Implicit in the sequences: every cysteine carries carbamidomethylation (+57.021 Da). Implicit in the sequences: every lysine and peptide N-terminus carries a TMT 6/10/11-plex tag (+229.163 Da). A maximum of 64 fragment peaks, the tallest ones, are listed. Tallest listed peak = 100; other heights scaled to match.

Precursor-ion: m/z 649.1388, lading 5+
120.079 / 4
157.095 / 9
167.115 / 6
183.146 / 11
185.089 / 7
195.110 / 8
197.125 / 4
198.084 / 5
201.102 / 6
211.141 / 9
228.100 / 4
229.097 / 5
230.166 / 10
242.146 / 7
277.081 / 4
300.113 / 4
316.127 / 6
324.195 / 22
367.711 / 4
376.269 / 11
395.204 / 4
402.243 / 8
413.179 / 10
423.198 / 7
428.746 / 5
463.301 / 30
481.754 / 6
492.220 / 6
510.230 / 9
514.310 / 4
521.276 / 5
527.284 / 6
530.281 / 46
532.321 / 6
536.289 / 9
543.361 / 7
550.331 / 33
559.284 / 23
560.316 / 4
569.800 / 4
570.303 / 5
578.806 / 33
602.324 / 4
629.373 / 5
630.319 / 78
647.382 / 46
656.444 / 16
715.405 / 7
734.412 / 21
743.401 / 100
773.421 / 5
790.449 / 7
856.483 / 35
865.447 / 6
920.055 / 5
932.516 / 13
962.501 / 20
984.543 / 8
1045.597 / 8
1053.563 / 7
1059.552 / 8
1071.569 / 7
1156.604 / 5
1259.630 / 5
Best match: EAEALLQSMGLTTDSPIVPPPMSPSSK (prob. 0.99)
Modified residues: only the fixed ones
Chemical formula: C136[13C]8H239N31[15N]2O46S2
Explained intensity: 85%
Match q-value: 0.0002
Taxon: Mus musculus
Residues whose order the peaks leave open: E1-E3, M9-G10, L11-V18
Assignments:
120.079 / 4 [n/a]
157.095 / 9 [internal-SP-CO]
167.115 / 6 [internal-PP-CO]
183.146 / 11 [internal-PI-CO]
185.089 / 7 [internal-SP]
195.110 / 8 [internal-PP]
197.125 / 4 [internal-VP]
198.084 / 5 [n/a]
201.102 / 6 [internal-PM-CO]
211.141 / 9 [internal-PI]
228.100 / 4 [n/a]
229.097 / 5 [internal-PM]
230.166 / 10 [cleaved tag]
242.146 / 7 [internal-LQ]
277.081 / 4 [n/a]
300.113 / 4 [internal-DSP]
316.127 / 6 [internal-PMS]
324.195 / 22 [y4++]
367.711 / 4 [y5++]
376.269 / 11 [y1]
395.204 / 4 [n/a]
402.243 / 8 [n/a]
413.179 / 10 [internal-PPMS]
423.198 / 7 [internal-PPPM]
428.746 / 5 [n/a]
463.301 / 30 [y2]
481.754 / 6 [y7++]
492.220 / 6 [n/a]
510.230 / 9 [internal-PPPMS]
514.310 / 4 [n/a]
521.276 / 5 [y8-H2O++]
527.284 / 6 [n/a]
530.281 / 46 [y8++]
532.321 / 6 [y3-H2O]
536.289 / 9 [n/a]
543.361 / 7 [n/a]
550.331 / 33 [y3]
559.284 / 23 [b3]
560.316 / 4 [n/a]
569.800 / 4 [y9-H2O++]
570.303 / 5 [y9-H2O++ iso1]
578.806 / 33 [y9++]
602.324 / 4 [a4]
629.373 / 5 [y4-H2O]
630.319 / 78 [b4]
647.382 / 46 [y4]
656.444 / 16 [n/a]
715.405 / 7 [a5]
734.412 / 21 [y5]
743.401 / 100 [b5]
773.421 / 5 [n/a]
790.449 / 7 [n/a]
856.483 / 35 [b6]
865.447 / 6 [y6]
920.055 / 5 [n/a]
932.516 / 13 [n/a]
962.501 / 20 [y7]
984.543 / 8 [b7]
1045.597 / 8 [n/a]
1053.563 / 7 [b8-H2O]
1059.552 / 8 [y8]
1071.569 / 7 [b8]
1156.604 / 5 [y9]
1259.630 / 5 [b10]

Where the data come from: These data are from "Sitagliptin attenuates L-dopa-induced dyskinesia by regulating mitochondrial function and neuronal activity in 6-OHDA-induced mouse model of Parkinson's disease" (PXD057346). The origin of the sample is Mus musculus. The peptides come from proteins digested with trypsin. Acquisition details: instrument Orbitrap Exploris 240, fragmentation HCD.